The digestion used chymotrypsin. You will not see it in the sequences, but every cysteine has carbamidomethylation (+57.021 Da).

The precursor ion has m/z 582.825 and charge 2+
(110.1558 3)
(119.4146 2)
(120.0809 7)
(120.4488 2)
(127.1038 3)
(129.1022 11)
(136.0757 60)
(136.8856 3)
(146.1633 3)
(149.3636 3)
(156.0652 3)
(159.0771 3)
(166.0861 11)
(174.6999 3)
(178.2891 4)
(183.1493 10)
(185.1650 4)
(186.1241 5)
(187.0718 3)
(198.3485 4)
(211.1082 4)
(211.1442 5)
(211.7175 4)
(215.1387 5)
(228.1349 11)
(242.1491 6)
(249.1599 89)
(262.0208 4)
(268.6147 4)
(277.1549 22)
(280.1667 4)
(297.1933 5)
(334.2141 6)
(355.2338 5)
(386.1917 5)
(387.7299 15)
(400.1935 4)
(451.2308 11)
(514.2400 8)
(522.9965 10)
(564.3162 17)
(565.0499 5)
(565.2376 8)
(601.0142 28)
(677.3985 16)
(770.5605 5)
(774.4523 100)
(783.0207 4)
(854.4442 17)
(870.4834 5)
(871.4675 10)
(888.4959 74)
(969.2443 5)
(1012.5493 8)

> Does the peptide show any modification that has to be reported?
Modifications to report: none.

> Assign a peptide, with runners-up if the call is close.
{"YINPILREF": "99%"}

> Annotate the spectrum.
120.0809: imm F
136.0757: imm Y
166.0861: y1
183.1493: internal PI-CO
211.1442: internal PI
228.1349: internal IN
249.1599: a2
277.1549: b2
387.7299: y6++
451.2308: y3
564.3162: y4
677.3985: y5
774.4523: y6
870.4834: y7-H2O
871.4675: y7-NH3
888.4959: y7

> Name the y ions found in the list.
y1, y3, y4, y5, y6 and y7.

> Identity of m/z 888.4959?
The ion y7 accounts for m/z 888.4959: the last 7 residues (NPILREF), charge 1+.